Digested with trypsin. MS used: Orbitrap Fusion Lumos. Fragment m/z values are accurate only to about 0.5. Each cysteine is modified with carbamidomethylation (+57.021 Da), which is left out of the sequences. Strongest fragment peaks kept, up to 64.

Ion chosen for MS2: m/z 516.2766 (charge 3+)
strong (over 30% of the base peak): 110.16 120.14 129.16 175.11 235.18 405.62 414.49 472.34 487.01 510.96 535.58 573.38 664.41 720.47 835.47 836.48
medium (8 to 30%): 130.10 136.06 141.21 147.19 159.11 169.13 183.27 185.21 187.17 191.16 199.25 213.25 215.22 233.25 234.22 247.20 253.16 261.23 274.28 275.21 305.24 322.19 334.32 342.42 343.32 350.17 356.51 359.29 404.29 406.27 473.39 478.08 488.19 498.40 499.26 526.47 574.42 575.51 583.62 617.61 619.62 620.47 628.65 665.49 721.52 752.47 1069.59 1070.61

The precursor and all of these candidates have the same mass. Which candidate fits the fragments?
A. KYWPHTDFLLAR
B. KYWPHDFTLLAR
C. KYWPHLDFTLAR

Select B (KYWPHDFTLLAR). How many b and y ions match? 12 for A, 15 for B and 10 for C.

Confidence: 99%
Fragment assignments:
ion	m/z
imm. H	110.16
imm. F	120.14
imm. Y	136.06
imm. W	159.11
y1	175.11
y3	359.29
b6++	414.49
y4	472.34
y4 13C	473.39
y8++	487.01
y9-H2O++	526.47
y9++	535.58
y5	573.38
y5 13C	574.42
y10++	628.65
y6	720.47
y7	835.47
y9	1069.59